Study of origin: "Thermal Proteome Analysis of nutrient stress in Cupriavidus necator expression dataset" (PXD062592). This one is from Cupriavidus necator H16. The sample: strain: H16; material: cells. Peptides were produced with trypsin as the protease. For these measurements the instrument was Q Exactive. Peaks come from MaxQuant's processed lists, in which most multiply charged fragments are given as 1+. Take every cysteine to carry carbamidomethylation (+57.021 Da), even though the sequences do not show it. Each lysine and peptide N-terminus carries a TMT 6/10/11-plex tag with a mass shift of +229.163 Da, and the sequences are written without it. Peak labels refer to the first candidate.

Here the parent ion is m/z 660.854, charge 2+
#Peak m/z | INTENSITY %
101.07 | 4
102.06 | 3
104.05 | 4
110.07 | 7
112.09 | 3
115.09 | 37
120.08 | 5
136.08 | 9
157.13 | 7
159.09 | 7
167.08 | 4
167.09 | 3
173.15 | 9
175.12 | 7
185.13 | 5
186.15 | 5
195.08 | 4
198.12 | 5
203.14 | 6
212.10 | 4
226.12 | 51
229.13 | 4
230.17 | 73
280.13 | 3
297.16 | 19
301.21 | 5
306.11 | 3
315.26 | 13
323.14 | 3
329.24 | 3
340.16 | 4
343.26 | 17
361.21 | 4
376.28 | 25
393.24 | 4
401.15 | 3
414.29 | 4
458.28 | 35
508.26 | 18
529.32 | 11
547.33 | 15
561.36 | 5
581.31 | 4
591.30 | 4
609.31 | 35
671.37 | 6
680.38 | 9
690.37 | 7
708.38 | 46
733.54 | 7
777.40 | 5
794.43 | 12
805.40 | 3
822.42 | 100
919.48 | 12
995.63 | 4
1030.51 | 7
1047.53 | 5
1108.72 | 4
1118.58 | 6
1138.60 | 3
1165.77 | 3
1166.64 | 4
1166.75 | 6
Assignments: imm Q (101.07) | imm Y (136.08) | y2-18 (185.13) | y2 (203.14) | cleaved tag (230.17) | internal-PQA (297.16) | internal-NPQ (340.16) | b1 (393.24) | b2 (508.26) | a3 (581.31) | b3-18 (591.30) | b3 (609.31) | a4 (680.38) | b4-18 (690.37) | b4 (708.38) | a5 (794.43) | b5-17 (805.40) | b5 (822.42) | b6 (919.48) | b7-17 (1030.51) | b7 (1047.53) | b8 (1118.58)
ID: YDTVNPQALA
Estimated confidence: high, 99%
Theoretical neutral mass: 1319.6924 Da
Backbone bonds with an ion: 8 of 9
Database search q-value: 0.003
Source protein: ABC transporter substrate-binding protein (H16_A3688, Q0K5H6)
Neutral mass: 1319.693 Da
Peptide ends: one end was not made by the enzyme